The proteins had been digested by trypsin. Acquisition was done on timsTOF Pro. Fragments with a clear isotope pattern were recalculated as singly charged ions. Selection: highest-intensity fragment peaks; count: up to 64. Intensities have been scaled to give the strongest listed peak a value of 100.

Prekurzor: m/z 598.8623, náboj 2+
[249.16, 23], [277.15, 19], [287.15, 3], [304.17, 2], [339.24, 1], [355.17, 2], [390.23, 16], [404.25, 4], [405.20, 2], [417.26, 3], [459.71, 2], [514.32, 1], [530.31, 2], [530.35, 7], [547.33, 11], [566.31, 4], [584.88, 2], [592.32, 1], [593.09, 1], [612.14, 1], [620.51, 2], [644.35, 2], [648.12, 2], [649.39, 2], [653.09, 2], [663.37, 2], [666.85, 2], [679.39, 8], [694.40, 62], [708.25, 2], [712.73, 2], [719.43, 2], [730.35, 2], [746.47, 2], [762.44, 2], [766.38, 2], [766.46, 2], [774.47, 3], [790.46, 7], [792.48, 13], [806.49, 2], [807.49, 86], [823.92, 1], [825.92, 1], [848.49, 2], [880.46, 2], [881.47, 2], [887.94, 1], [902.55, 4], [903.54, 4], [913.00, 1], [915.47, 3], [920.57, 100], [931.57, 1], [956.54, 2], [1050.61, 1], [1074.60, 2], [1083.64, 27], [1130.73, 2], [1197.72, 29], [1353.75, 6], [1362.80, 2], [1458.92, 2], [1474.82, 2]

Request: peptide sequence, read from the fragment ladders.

In neutral form, the 2+ precursor at m/z 598.8623 has a mass of 1195.710 Da.

Take water plus a proton (19.018) as the start and read the y series from the C-terminus:
y 547.33: +528.31 = a gap of unknown composition
y 694.40: +147.07 = F
y 807.49: +113.09 = L/I
y 920.57: +113.08 = L/I
y 1083.64: +163.07 = Y
The last y ion falls 113.08 short of MH+, which corresponds to L/I

Stepping through the b ions from the N-terminus, beginning from a proton (1.007):
b2 277.15: +276.14 = a gap that fits L/I + Y (order open)
b3 390.23: +113.08 = L/I
b 806.49: +416.26 = a gap of unknown composition
b 903.54: +97.05 = P
b 1050.61: +147.07 = F
Whole peptide (MH+, less water) minus the last b ion: 128.10 = K

Joining the ladders at b 806.49 and y 547.33: 156.10 = R

The matched sequence, LYLLFRPFK, has a theoretical mass of 1195.712 Da. Note that the steps do not separate L from I.

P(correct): 99%
Annotated peaks: 249.16 (a2) | 277.15 (b2) | 304.17 (int FR) | 390.23 (b3) | 404.25 (y6(2+)) | 417.26 (int LFR) | 514.32 (int LFRP) | 530.31 (y4-NH3) | 547.33 (y4) | 694.40 (y5) | 790.46 (y6-NH3) | 806.49 (b6) | 807.49 (y6) | 903.54 (b7) | 920.57 (y7) | 1050.61 (b8) | 1083.64 (y8)